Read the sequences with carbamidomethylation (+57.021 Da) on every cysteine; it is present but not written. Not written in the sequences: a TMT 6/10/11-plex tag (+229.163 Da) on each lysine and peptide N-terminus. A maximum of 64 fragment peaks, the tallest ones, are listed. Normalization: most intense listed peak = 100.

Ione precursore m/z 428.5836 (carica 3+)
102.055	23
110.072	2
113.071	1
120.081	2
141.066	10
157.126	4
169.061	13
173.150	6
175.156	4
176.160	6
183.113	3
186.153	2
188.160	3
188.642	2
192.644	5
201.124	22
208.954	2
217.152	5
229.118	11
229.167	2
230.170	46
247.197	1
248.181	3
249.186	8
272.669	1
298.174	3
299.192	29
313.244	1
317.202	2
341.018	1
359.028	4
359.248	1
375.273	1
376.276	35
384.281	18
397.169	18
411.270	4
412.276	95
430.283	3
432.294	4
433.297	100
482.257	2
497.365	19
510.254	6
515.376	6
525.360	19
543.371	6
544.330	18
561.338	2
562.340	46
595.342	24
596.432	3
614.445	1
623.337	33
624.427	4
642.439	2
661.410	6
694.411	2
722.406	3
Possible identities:
* S(+79.97)LIVEGK, moderate, 65%
* S(+79.97)ILVEGK, very weak, 35%
Assigned peaks for the first candidate: y1 (376.28), y1²⁺ (188.64), y2 (433.30), y2²⁺ (217.15), y3 (562.34), y4 (661.41), b1 (397.17), b2 (510.25), b3 (623.34), b4 (722.41), y1-NH3 (359.25), y3-H2O (544.33), y3-H2O²⁺ (272.67), b2-H3PO4 (412.28), b3-H3PO4 (525.36), b4-H3PO4 (624.43), a2 (482.26), a3 (595.34), a4 (694.41), VE-CO internal (201.12), VE internal (229.12), imm(E) (102.06), cleaved tag (230.17)

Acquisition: Sample: Homo sapiens. The sample: strain: MCF-7; material: cells; mixed conditions: estrogen; estrogen plus rapamycin. Acquired on Q Exactive.